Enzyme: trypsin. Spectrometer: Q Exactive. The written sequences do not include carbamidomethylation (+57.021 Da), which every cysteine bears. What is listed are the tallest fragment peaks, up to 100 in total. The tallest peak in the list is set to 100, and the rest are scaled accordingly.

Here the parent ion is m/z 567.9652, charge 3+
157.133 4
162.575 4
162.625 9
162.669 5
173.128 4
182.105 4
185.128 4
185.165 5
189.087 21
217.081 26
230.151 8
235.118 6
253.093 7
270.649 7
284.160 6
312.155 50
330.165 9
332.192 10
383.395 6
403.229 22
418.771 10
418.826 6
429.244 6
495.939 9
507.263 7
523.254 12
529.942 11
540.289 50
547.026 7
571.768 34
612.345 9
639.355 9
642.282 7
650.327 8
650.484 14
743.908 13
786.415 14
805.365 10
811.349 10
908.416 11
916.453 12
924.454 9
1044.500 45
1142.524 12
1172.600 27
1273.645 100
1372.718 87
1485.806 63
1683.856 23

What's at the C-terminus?
Residue: lysine (K).

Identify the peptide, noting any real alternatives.
  DTLVTKEEFVHAANK | 99%

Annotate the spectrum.
332.192 y3, 403.229 y4, 540.289 y5, 270.649 y5 2+, 639.355 y6, 786.415 y7, 1044.500 y9, 1172.600 y10, 1273.645 y11, 1372.718 y12, 1485.806 y13, 495.939 y13 3+, 217.081 b2, 330.165 b3, 916.453 b8, 650.327 b11 2+, 523.254 y5-NH3, 312.155 b3-H2O, 189.087 a2, 230.151 int. TK